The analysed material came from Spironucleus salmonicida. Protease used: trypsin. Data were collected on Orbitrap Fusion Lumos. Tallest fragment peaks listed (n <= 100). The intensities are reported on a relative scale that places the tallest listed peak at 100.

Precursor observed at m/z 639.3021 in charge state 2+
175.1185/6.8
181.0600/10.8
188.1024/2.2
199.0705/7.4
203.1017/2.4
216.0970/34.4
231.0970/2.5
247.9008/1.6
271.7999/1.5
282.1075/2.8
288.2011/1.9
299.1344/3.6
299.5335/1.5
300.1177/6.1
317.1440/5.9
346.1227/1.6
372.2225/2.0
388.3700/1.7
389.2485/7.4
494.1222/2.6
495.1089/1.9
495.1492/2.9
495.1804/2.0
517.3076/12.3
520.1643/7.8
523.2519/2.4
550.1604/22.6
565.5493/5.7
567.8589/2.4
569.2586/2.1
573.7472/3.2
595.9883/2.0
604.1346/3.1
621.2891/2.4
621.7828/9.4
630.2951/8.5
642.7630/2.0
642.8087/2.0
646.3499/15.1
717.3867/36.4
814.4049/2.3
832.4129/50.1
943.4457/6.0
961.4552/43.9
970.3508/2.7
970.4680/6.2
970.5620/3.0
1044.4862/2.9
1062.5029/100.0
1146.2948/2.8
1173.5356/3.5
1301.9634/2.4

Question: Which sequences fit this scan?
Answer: SQTEDAEQTLR
Probability correct: 99%

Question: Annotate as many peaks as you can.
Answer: 1062.50 y9; 832.41 y7; 961.46 y8; 717.39 y6; 216.10 b2; 646.35 y5; 517.31 y4; 630.30 prec-H2O(2+); 389.25 y3; 199.07 b2-NH3; 175.12 y1; 300.12 b3-NH3; 943.45 y8-H2O; 317.14 b3; 299.13 b3-H2O; 1173.54 y10-NH3; 1044.49 y9-H2O; 231.10 internal TE; 203.10 internal TE-CO; 814.40 y7-H2O; 188.10 a2; 372.22 y3-NH3; 288.20 y2; 346.12 internal TED